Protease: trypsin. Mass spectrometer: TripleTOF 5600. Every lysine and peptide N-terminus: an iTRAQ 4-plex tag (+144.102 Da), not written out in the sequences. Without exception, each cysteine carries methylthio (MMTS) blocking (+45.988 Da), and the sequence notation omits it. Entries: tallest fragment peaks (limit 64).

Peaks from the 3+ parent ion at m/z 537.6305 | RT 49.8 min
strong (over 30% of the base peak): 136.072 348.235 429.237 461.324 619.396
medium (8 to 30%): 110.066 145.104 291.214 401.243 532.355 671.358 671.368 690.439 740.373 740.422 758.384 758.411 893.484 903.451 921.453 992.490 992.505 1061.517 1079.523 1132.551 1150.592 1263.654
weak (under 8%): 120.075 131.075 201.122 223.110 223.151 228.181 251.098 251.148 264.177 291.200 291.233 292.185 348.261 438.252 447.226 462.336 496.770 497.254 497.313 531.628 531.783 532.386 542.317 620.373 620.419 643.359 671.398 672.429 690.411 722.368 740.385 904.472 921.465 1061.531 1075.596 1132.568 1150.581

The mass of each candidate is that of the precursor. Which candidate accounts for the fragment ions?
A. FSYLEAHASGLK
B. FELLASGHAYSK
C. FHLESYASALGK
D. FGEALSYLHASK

Answer C: FHLESYASALGK.

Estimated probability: 0.99
Identified fragments: int(HL) 251.15 | y1 291.21 | y2 348.24 | a2 401.24 | b2 429.24 | y3 461.32 | parent-H2O 3+ 531.63 | y4 532.36 | b3 542.32 | y5 619.40 | b4 671.37 | y6-H2O 672.43 | y6 690.44 | b5-H2O 740.39 | b5 758.38 | b6-H2O 903.45 | b6 921.45 | b7 992.49 | b8-H2O 1061.52 | b8 1079.52 | b9-H2O 1132.55 | b9 1150.58 | b10 1263.65